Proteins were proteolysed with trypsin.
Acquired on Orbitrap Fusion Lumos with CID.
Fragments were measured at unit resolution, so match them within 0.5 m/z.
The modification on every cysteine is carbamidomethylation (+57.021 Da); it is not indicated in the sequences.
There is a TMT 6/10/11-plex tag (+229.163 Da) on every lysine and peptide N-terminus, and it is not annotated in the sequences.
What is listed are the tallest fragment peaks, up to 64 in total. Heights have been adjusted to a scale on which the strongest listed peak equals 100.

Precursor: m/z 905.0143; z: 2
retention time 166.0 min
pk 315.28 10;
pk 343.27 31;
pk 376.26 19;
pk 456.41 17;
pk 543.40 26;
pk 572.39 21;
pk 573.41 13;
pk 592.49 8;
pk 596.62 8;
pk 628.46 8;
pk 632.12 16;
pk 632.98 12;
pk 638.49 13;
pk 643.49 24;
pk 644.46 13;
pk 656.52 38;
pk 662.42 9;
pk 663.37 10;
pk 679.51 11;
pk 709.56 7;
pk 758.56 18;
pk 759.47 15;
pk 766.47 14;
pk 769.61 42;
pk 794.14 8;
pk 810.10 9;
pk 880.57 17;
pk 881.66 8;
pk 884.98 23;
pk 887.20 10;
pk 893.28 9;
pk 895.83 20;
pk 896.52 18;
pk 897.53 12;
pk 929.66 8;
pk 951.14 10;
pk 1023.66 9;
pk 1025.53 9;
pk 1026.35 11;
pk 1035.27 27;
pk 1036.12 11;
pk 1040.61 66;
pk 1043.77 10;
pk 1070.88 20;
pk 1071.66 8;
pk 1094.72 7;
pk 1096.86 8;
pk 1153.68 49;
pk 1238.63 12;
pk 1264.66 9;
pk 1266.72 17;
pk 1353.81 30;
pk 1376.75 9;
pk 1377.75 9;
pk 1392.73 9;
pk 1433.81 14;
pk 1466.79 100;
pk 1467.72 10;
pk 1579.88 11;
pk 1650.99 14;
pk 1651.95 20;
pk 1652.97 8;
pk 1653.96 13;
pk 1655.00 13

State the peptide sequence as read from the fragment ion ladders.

The precursor ion (m/z 905.0143, charge 2+) has a neutral mass of 1808.014 Da.

We read the y series from the C-terminus, starting from water plus a proton (19.018):
y1 376.26: +357.24 = K(+229.16)
y3 592.49: +216.23 = a gap consistent with D + T, or E + S
y4 679.51: +87.02 = S
y5 766.47: +86.96 = S
y6 880.57: +114.10 = N
y7 1040.61: +160.04 = C(+57.02)
y8 1153.68: +113.07 = L/I
y9 1266.72: +113.04 = L/I
y10 1353.81: +87.09 = S
y11 1466.79: +112.98 = L/I
Taking the last y ion from MH+ leaves 342.23 = L/I with the terminal +229.16

For the b series, read from the N-terminus and start from a proton (1.007):
b1 343.27: +342.26 = L/I with the terminal +229.16
b2 456.41: +113.14 = L/I
b3 543.40: +86.99 = S
b4 656.52: +113.12 = L/I
b5 769.61: +113.09 = L/I
b6 929.66: +160.05 = C(+57.02)
b7 1043.77: +114.11 = N
b ion 1433.81: +390.04 = residues left unassigned
MH+ less water exceeds the last b ion by 357.20, corresponding to K(+229.16)

These singly charged ions give only part of the sequence: LLSLLCNSS[216.23]K. Read L as L or I.

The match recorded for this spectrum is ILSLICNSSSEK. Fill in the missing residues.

Gap 216.23 -> SE (216.075)
Its calculated mass is 1808.012 Da, and the precursor gives 1808.014.

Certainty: secure
Ion assignments:
  1466.79 y11
  1040.61 y7
  1153.68 y8
  769.61 b5
  656.52 b4
  343.27 b1
  1353.81 y10
  543.40 b3
  376.26 y1
  880.57 y6
  456.41 b2
  1266.72 y9
  1433.81 b11
  766.47 y5
  638.49 b4-H2O
  679.51 y4
  1467.72 y11 isotope
  1043.77 b7
  315.28 a1
  662.42 y4-NH3
  592.49 y3
  929.66 b6
  628.46 a4
  881.66 y6 isotope